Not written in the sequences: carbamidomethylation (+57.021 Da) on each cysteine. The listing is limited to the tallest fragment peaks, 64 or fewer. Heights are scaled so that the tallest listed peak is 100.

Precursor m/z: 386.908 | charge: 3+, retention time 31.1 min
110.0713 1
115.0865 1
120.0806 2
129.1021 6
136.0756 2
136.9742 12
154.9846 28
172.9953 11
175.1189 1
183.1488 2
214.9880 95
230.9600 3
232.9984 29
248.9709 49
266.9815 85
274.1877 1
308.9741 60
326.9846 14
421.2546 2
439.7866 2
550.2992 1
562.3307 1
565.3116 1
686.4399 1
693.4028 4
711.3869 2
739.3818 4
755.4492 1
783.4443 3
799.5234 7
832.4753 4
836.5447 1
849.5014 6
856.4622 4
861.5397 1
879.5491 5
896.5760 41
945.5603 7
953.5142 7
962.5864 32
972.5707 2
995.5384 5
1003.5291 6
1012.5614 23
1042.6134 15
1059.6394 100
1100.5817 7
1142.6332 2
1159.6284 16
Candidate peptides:
1) VPIRKNLRY (almost certain)
Cleavages seen: 5 of 8 | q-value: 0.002
Fragment matches: y4 = 565.31 | y5 = 693.40 | y6 = 849.50 | y7 = 962.59 | y8 = 1059.64 | y6-17 = 832.48 | y7-17 = 945.56 | y8-17 = 1042.61 | immonium Y = 136.08
Probable co-eluting peptide: RPREAEVRF [z=3] - y3 = 421.25 | y4 = 550.30 | b6 = 739.38 | y8 = 1003.53

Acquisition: Conditions of this sample: organism: Homo sapiens infected with Mycobacterium bovis BCG; strain: THP-1; material: macrophage-like cells (PMA-differentiated); treatment: infection with BCG-GFP; extract: HLA class I-bound peptides (W6/32 immunoprecipitation); fraction: pooled even HPLC fractions. No enzymatic digestion preceded the measurement of these peptides. For these measurements the instrument was Orbitrap Fusion Lumos.